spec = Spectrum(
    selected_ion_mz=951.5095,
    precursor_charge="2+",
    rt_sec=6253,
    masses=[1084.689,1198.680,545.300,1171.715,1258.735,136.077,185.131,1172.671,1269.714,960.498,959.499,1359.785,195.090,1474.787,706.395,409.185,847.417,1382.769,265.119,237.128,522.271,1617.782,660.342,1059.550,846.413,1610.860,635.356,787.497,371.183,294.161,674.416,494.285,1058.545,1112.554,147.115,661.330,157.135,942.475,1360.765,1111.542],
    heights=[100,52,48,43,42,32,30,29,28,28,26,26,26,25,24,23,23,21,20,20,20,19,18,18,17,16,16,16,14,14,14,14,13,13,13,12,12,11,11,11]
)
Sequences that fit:
1. YTYDTSSPSILTLTAIR (99%)
PTMs: none | Elemental formula: C85H136N20O29 | Calculated mass: 1900.9782 Da | Precursor error: +13.8 ppm | Share of listed intensity explained: 37% | Backbone bonds with an ion: 8 of 16 | Observed mass: 1901.004 Da | Cleavage: one end was not made by the enzyme
Fragment annotation:
136.077 → immonium Y
237.128 → a2
265.119 → b2
674.416 → y6
787.497 → y7
942.475 → precursor-H2O++
1084.689 → y10
1171.715 → y11
1258.735 → y12
1359.785 → y13
1474.787 → y14

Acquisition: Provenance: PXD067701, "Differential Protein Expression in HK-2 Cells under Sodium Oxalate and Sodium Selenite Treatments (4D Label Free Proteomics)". Sample origin: Homo sapiens. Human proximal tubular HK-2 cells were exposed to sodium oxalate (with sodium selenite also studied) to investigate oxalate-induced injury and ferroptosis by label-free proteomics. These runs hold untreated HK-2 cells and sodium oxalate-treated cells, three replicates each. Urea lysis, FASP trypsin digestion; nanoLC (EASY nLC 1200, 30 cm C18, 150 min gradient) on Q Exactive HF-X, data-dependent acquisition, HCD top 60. Sample conditions: strain: HK-2; material: cells; treatment: sodium oxalate. Digestion was done with trypsin. Fragmentation | HCD.